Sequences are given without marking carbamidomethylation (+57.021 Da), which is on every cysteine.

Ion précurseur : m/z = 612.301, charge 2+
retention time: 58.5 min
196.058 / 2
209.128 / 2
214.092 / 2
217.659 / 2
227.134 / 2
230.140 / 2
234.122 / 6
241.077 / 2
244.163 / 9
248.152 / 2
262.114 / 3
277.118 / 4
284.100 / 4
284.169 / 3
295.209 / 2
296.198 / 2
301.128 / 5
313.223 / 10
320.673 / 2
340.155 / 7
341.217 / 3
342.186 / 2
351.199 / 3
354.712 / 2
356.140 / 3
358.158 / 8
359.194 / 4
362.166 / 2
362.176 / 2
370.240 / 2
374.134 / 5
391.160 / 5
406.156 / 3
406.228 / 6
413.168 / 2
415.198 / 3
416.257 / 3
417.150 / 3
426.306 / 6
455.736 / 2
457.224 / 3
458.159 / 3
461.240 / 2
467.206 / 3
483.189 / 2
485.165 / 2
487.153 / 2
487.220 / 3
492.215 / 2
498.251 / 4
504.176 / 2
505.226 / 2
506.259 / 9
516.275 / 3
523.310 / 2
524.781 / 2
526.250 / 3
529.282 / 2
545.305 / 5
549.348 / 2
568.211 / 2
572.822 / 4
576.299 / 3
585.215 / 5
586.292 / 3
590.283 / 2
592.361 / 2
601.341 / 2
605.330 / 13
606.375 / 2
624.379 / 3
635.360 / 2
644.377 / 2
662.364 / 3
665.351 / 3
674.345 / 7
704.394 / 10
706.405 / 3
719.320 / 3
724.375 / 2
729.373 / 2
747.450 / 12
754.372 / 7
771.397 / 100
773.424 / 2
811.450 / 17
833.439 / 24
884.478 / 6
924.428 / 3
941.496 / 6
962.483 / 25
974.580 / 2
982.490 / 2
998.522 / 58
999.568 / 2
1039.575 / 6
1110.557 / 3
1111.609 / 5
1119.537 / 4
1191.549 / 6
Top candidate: NFEEVVFDPK
Certainty: very strong
Modified residues: none | Theoretical neutral mass: 1222.5870 Da | Order taken from the database: N1-F2, P9-K10
Peak labels: 234.122 a2; 244.163 y2; 262.114 b2; 359.194 y3; 374.134 b3-NH3; 391.160 b3; 506.259 y4; 605.330 y5; 704.394 y6; 833.439 y7; 962.483 y8

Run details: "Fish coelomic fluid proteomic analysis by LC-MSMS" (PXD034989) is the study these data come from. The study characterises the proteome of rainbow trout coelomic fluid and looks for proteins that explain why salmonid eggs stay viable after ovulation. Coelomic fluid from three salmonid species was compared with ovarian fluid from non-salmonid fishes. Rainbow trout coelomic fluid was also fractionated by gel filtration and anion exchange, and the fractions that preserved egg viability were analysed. Enzymatic digestion was performed using trypsin. Acquired on timsTOF Pro.